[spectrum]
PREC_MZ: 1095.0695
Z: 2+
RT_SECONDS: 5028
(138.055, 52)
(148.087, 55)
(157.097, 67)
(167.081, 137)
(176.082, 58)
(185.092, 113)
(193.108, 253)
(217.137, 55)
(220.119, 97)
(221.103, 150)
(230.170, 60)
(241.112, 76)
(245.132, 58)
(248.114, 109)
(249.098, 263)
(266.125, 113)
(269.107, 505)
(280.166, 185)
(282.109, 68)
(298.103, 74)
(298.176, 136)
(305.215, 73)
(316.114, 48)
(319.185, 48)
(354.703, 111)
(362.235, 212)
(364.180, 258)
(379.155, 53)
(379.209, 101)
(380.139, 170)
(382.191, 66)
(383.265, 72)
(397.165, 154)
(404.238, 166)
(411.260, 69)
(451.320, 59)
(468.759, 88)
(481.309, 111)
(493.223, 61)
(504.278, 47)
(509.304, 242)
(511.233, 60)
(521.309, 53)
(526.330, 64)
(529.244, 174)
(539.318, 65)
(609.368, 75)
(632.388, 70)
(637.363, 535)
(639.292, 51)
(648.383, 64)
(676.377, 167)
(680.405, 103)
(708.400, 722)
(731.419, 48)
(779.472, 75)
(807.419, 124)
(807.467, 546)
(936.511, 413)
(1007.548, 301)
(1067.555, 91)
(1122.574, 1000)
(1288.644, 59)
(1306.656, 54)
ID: [TMTpro]-GFQAVEADPSLLQHMLE (99%)
Chemical formula: C91[13C]7H154N22[15N]2O30S; Monoisotopic mass: 2188.1159 Da; Precursor error: +3.9 ppm; Bonds covered: 10 of 16; Order taken from the database: P9-S10, L11-Q13, H14-E17
Matched peaks: 1122.574 (b8), 708.400 (b4), 807.467 (b5), 637.363 (b3), 269.107 (HM internal), 936.511 (b6), 1007.548 (b7), 509.304 (b2), 362.235 (b1), 280.166 (PSL-18 internal), 529.244 (y4), 676.377 (PSLLQH internal), 397.165 (QHM internal), 167.081 (PS-18 internal), 298.176 (PSL internal), 185.092 (PS internal), 266.125 (QH internal), 481.309 (a2), 680.405 (a4), 379.209 (LQH internal), 1067.555 (y9), 241.112 (HM-28 internal), 609.368 (a3), 779.472 (a5), 298.103 (EAD-18 internal), 305.215 (intact tag), 411.260 (PSLL internal), 157.097 (PS-28 internal), 382.191 (HML internal), 539.318 (PSLLQ internal), 511.233 (y4-18), 1288.644 (b10-18), 245.132 (ML internal), 217.137 (ML-28 internal), 1306.656 (b10), 639.292 (y5-18), 316.114 (EAD internal)

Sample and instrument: The origin of the sample is Rattus norvegicus. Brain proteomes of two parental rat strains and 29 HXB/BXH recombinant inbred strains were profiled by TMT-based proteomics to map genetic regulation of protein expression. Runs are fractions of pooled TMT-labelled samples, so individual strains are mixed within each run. Sample details: material: whole brain. Protein cleavage by trypsin. MS2 spectra: HCD, acquired on Orbitrap Fusion.